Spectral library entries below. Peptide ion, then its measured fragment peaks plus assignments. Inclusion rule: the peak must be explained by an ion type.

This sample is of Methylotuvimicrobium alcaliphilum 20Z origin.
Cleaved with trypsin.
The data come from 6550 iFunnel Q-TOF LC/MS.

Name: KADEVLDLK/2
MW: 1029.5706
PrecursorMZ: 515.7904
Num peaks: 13
72.080 265 immonium V
84.080 292 immonium K-17
86.096 180 immonium L/I
101.105 103 a_1
129.102 397 y_1-18
147.112 226 y_1
200.137 161 b_2
260.196 999 y_2
507.281 334 precursor-17^2+
543.275 102 b_5
754.361 88 b_7-17
771.387 432 b_7
902.481 166 y_8
Confidence: 99%